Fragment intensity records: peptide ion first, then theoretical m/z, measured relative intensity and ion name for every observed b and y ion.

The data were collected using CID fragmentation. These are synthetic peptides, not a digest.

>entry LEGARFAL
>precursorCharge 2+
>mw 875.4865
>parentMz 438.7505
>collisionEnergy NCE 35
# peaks
132.102 (rel. 18)(y1) 203.139 (rel. 10)(y2) 243.134 (rel. 403)(b2) 264.150 (rel. 1)(b5 2+) 300.155 (rel. 18)(b3) 317.687 (rel. 4)(y6 2+) 337.685 (rel. 4)(b6 2+) 350.207 (rel. 18)(y3) 371.193 (rel. 12)(b4) 373.203 (rel. 121)(b7 2+)
382.208 (rel. 17)(y7 2+) 506.309 (rel. 30)(y4) 527.294 (rel. 24)(b5) 577.346 (rel. 21)(y5) 634.367 (rel. 999)(y6) 674.362 (rel. 24)(b6) 745.399 (rel. 107)(b7) 763.410 (rel. 71)(y7)

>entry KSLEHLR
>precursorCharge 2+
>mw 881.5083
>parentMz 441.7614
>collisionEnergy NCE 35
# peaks
175.119 (rel. 292)(y1) 216.134 (rel. 36)(b2) 288.203 (rel. 173)(y2) 298.164 (rel. 80)(b5 2+) 329.218 (rel. 117)(b3) 334.198 (rel. 70)(y5 2+) 354.706 (rel. 77)(b6 2+) 377.714 (rel. 506)(y6 2+) 425.262 (rel. 587)(y3) 458.261 (rel. 62)(b4)
554.305 (rel. 340)(y4) 595.320 (rel. 114)(b5) 667.389 (rel. 344)(y5) 708.404 (rel. 136)(b6) 754.421 (rel. 999)(y6)

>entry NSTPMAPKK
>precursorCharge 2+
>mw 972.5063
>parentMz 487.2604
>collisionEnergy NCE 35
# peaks
147.113 (rel. 17)(y1) 202.082 (rel. 229)(b2) 222.152 (rel. 4)(y4 2+) 275.208 (rel. 25)(y2) 303.130 (rel. 51)(b3) 336.199 (rel. 69)(y6 2+) 372.261 (rel. 97)(y3) 386.723 (rel. 70)(y7 2+) 400.183 (rel. 7)(b4) 414.208 (rel. 7)(b8 2+)
430.239 (rel. 80)(y8 2+) 443.298 (rel. 61)(y4) 531.223 (rel. 7)(b5) 574.338 (rel. 24)(y5) 602.260 (rel. 28)(b6) 671.391 (rel. 999)(y6) 699.313 (rel. 12)(b7) 772.439 (rel. 210)(y7) 827.408 (rel. 21)(b8) 859.471 (rel. 14)(y8)

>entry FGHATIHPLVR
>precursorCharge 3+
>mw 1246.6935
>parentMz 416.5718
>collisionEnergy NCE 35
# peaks
137.597 (rel. 2)(y2 2+) 171.582 (rel. 3)(b3 2+) 175.119 (rel. 44)(y1) 205.097 (rel. 31)(b2) 207.100 (rel. 6)(b4 2+) 242.666 (rel. 789)(y4 2+) 257.624 (rel. 11)(b5 2+) 274.187 (rel. 106)(y2) 311.195 (rel. 126)(y5 2+) 314.166 (rel. 13)(b6 2+)
342.156 (rel. 172)(b3) 367.737 (rel. 315)(y6 2+) 382.696 (rel. 768)(b7 2+) 387.271 (rel. 133)(y3) 431.222 (rel. 5)(b8 2+) 453.780 (rel. 372)(y8 2+) 484.324 (rel. 999)(y4) 487.764 (rel. 26)(b9 2+) 514.241 (rel. 30)(b5) 522.309 (rel. 178)(y9 2+)
537.298 (rel. 24)(b10 2+) 550.820 (rel. 109)(y10 2+) 621.383 (rel. 41)(y5) 627.325 (rel. 81)(b6) 734.467 (rel. 9)(y6) 764.384 (rel. 186)(b7) 835.515 (rel. 11)(y7) 906.552 (rel. 2)(y8)

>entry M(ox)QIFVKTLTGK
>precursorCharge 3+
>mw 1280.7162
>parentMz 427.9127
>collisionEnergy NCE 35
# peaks
147.113 (rel. 22)(y1) 153.095 (rel. 5)(y3 2+) 204.134 (rel. 28)(y2) 209.637 (rel. 16)(y4 2+) 260.160 (rel. 58)(y5 2+) 276.101 (rel. 120)(b2) 305.182 (rel. 224)(y3) 324.208 (rel. 172)(y6 2+) 373.742 (rel. 155)(y7 2+) 382.212 (rel. 39)(b6 2+)
389.185 (rel. 96)(b3) 418.266 (rel. 420)(y4) 432.736 (rel. 5)(b7 2+) 447.276 (rel. 999)(y8 2+) 489.278 (rel. 17)(b8 2+) 503.818 (rel. 755)(y9 2+) 519.314 (rel. 311)(y5) 536.254 (rel. 85)(b4) 539.802 (rel. 12)(b9 2+) 567.848 (rel. 234)(y10 2+)
568.313 (rel. 234)(b10 2+) 635.322 (rel. 94)(b5) 647.409 (rel. 50)(y6) 746.477 (rel. 23)(y7) 763.417 (rel. 14)(b6) 864.465 (rel. 7)(b7) 893.545 (rel. 2)(y8) 977.549 (rel. 3)(b8) 1006.630 (rel. 1)(y9)

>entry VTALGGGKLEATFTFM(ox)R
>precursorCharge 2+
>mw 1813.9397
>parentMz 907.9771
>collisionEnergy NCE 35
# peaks
272.160 (rel. 39)(b3) 322.154 (rel. 46)(y2) 385.245 (rel. 58)(b4) 399.248 (rel. 22)(b9 2+) 442.266 (rel. 59)(b5) 469.223 (rel. 146)(y3) 499.287 (rel. 74)(b6) 556.309 (rel. 155)(b7) 566.279 (rel. 14)(y9 2+) 570.270 (rel. 244)(y4)
623.346 (rel. 29)(b13 2+) 630.326 (rel. 56)(y10 2+) 658.837 (rel. 92)(y11 2+) 673.869 (rel. 39)(b14 2+) 684.404 (rel. 448)(b8) 687.348 (rel. 163)(y12 2+) 715.858 (rel. 278)(y13 2+) 717.339 (rel. 384)(y5) 747.404 (rel. 62)(b15 2+) 772.401 (rel. 645)(y14 2+)
797.488 (rel. 609)(b9) 807.919 (rel. 510)(y15 2+) 818.387 (rel. 480)(y6) 858.443 (rel. 462)(y16 2+) 889.424 (rel. 701)(y7) 926.531 (rel. 455)(b10) 997.568 (rel. 244)(b11) 1018.466 (rel. 788)(y8) 1098.615 (rel. 208)(b12) 1131.550 (rel. 999)(y9)
1245.684 (rel. 217)(b13) 1259.645 (rel. 204)(y10) 1316.667 (rel. 215)(y11) 1346.731 (rel. 106)(b14) 1373.688 (rel. 208)(y12) 1430.710 (rel. 530)(y13) 1493.800 (rel. 67)(b15) 1543.794 (rel. 55)(y14) 1614.831 (rel. 38)(y15) 1640.835 (rel. 80)(b16)

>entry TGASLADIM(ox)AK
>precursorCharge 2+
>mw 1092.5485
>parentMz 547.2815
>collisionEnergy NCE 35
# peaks
159.076 (rel. 34)(b2) 218.150 (rel. 17)(y2) 230.114 (rel. 88)(b3) 297.152 (rel. 2)(y5 2+) 317.146 (rel. 76)(b4) 332.670 (rel. 1)(y6 2+) 365.185 (rel. 99)(y3) 389.212 (rel. 19)(y7 2+) 430.230 (rel. 201)(b5) 432.728 (rel. 24)(y8 2+)
468.247 (rel. 85)(y9 2+) 478.269 (rel. 119)(y4) 496.758 (rel. 12)(y10 2+) 501.267 (rel. 82)(b6) 593.296 (rel. 375)(y5) 616.294 (rel. 57)(b7) 664.333 (rel. 999)(y6) 729.378 (rel. 35)(b8) 777.417 (rel. 264)(y7) 864.450 (rel. 301)(y8)
876.413 (rel. 18)(b9) 935.487 (rel. 57)(y9) 947.450 (rel. 21)(b10) 992.508 (rel. 10)(y10)

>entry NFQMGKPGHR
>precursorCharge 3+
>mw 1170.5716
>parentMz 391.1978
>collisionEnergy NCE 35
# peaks
156.593 (rel. 19)(y2 2+) 175.119 (rel. 193)(y1) 185.103 (rel. 26)(y3 2+) 233.630 (rel. 158)(y4 2+) 262.119 (rel. 235)(b2) 312.178 (rel. 89)(y2) 326.188 (rel. 154)(y6 2+) 353.671 (rel. 290)(b6 2+) 369.199 (rel. 532)(y3) 390.177 (rel. 8)(b3)
402.197 (rel. 6)(b7 2+) 455.737 (rel. 999)(y8 2+) 466.252 (rel. 280)(y4) 499.237 (rel. 35)(b9 2+) 521.218 (rel. 74)(b4) 529.272 (rel. 339)(y9 2+) 578.239 (rel. 21)(b5) 594.347 (rel. 3)(y5) 651.369 (rel. 31)(y6) 706.334 (rel. 27)(b6)
910.468 (rel. 6)(y8)

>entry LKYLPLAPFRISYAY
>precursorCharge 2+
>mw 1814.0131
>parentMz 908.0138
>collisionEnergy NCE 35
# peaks
253.118 (rel. 1)(y2) 400.257 (rel. 1)(b7 2+) 405.250 (rel. 81)(b3) 416.182 (rel. 5)(y3) 460.237 (rel. 1)(y7 2+) 503.214 (rel. 3)(y4) 518.334 (rel. 159)(b4) 600.369 (rel. 7)(b10 2+) 600.824 (rel. 7)(y10 2+) 615.386 (rel. 15)(b5)
616.298 (rel. 4)(y5) 649.351 (rel. 19)(y11 2+) 700.427 (rel. 30)(b12 2+) 705.893 (rel. 14)(y12 2+) 728.471 (rel. 38)(b6) 772.399 (rel. 31)(y6) 781.958 (rel. 107)(b13 2+) 787.424 (rel. 1)(y13 2+) 799.508 (rel. 164)(b7) 817.477 (rel. 319)(b14 2+)
851.472 (rel. 37)(y14 2+) 896.560 (rel. 3)(b8) 919.467 (rel. 6)(y7) 1016.520 (rel. 387)(y8) 1043.629 (rel. 11)(b9) 1087.557 (rel. 126)(y9) 1199.730 (rel. 13)(b10) 1200.641 (rel. 42)(y10) 1297.694 (rel. 999)(y11) 1312.814 (rel. 25)(b11)
1399.846 (rel. 15)(b12) 1410.778 (rel. 92)(y12) 1562.909 (rel. 3)(b13) 1573.841 (rel. 131)(y13) 1633.946 (rel. 1)(b14) 1701.936 (rel. 1)(y14)

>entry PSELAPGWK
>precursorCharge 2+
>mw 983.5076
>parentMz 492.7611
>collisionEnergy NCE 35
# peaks
147.113 (rel. 20)(y1) 185.092 (rel. 260)(b2) 244.137 (rel. 3)(y4 2+) 279.655 (rel. 5)(y5 2+) 314.135 (rel. 260)(b3) 333.192 (rel. 45)(y2) 390.214 (rel. 59)(y3) 427.219 (rel. 321)(b4) 444.235 (rel. 14)(y8 2+) 487.266 (rel. 759)(y4)
498.256 (rel. 40)(b5) 558.303 (rel. 685)(y5) 595.309 (rel. 22)(b6) 652.330 (rel. 29)(b7) 671.388 (rel. 620)(y6) 800.430 (rel. 999)(y7) 838.409 (rel. 101)(b8) 887.462 (rel. 812)(y8)